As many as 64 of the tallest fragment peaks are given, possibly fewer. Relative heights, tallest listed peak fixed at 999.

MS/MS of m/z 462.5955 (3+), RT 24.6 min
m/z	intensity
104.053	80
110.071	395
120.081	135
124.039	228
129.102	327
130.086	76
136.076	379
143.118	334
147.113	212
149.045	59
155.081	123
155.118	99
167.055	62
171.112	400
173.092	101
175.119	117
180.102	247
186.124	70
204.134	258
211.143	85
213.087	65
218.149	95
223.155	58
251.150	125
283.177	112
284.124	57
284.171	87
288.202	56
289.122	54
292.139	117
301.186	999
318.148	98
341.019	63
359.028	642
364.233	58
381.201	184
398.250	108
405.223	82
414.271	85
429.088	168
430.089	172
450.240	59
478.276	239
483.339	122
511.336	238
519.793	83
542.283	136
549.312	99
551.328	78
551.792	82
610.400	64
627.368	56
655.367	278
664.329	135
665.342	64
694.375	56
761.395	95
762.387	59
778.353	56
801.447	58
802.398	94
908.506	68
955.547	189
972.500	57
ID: IGIM[+15.9949]PGHIHLPGK
Confidence in the match: very high, 99%
Chemical formula: C63H104N18O15S
Theoretical neutral mass: 1384.7649 Da
Mass error: -0.2 ppm
Explained intensity: 50%
Bond coverage: 8 of 12
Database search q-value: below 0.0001
Order not fixed by the main ion series: I1-G2, P5-I8
Ions assigned:
mz,ion
147.11,y1
204.13,y2
301.19,y3
414.27,y4
551.33,y5
955.55,y9
478.28,y9++
551.79,y10++
171.11,b2
972.50,b9
129.10,y1-H2O
130.09,y1-NH3
186.12,y2-H2O
283.18,y3-H2O
519.79,y10-CH4SO++
908.51,b9-CH4SO
143.12,a2
292.14,int(PGH)
318.15,int(GIM[+15.9949])
364.23,int(IHL)
405.22,int(PGHI)
542.28,int(PGHIH)
655.37,int(PGHIHL)
104.05,Imm-M
110.07,Imm-H

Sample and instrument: Enzyme used for proteolysis: trypsin. The instrument was Q Exactive.